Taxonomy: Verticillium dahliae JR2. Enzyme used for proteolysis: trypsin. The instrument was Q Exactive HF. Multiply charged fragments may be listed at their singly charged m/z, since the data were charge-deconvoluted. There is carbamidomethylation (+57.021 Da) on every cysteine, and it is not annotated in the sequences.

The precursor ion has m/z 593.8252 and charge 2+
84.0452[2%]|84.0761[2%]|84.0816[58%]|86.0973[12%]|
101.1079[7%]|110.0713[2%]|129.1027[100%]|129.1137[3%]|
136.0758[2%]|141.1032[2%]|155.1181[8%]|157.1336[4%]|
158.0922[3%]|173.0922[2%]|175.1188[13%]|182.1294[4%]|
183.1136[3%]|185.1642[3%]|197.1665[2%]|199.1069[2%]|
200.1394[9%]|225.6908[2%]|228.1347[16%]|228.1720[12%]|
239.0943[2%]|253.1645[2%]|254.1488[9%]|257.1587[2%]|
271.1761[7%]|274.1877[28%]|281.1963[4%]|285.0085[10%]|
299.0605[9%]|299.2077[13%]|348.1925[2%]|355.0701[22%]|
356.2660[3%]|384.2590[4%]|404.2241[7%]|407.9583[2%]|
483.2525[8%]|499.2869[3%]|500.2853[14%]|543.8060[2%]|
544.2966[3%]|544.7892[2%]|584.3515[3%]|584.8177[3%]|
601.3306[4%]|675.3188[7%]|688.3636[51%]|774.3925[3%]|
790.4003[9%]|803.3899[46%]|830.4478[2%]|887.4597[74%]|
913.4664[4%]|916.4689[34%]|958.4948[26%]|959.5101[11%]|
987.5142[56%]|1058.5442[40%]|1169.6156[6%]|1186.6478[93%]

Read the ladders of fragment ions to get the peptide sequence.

In neutral form, the 2+ precursor at m/z 593.8252 has a mass of 1185.636 Da.

Stepping through the y ions from the C-terminus, beginning from water plus a proton (19.018):
y1 175.1188: +156.1010 = R
y2 274.1877: +99.0689 = V
y4 500.2853: +226.0976 = a gap that fits E + P (order open)
y5 601.3306: +101.0453 = T
y6 688.3636: +87.0330 = S
y7 803.3899: +115.0263 = D
y8 916.4689: +113.0790 = L/I
y9 987.5142: +71.0453 = A
y10 1058.5442: +71.0300 = A
Gap from the last y ion to MH+: 128.10 = K

The b-ion series, read from the N-terminus, with a start of 1.007 (one proton):
b2 200.1394: +199.1321 = a gap that fits A + K (order open)
b3 271.1761: +71.0367 = A
b4 384.2590: +113.0829 = L/I
b5 499.2869: +115.0279 = D
b 913.4664: +414.1795 = an unassigned stretch
What remains between the final b ion and the whole peptide (MH+, less water)? 255.17 = a gap that fits R + V (order open)

Combined: KAALDST<gap 226.0976>VR. These steps give only the mass of each gap. L = Leu or Ile.

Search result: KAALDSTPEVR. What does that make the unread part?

PE weighs 226.095, for the gap of 226.0976.
The peptide's calculated mass is 1185.635 Da.

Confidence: confident, 99%
Fragment matches:
m/z 175.1188: y1
m/z 274.1877: y2
m/z 500.2853: y4
m/z 601.3306: y5
m/z 688.3636: y6
m/z 803.3899: y7
m/z 916.4689: y8
m/z 987.5142: y9
m/z 1058.5442: y10
m/z 200.1394: b2
m/z 271.1761: b3
m/z 384.2590: b4
m/z 499.2869: b5
m/z 913.4664: b9
m/z 158.0922: y1-NH3
m/z 257.1587: y2-NH3
m/z 483.2525: y4-NH3
m/z 182.1294: b2-H2O
m/z 183.1136: b2-NH3
m/z 253.1645: b3-H2O
m/z 254.1488: b3-NH3
m/z 101.1079: a1
m/z 356.2660: a4
m/z 584.8177: parent-H2O^2+
m/z 1186.6478: parent
m/z 199.1069: int(TP)
m/z 84.0452: imm(E-H2O)
m/z 84.0816: imm(K-NH3)
m/z 86.0973: imm(L/I)
m/z 129.1137: imm(R)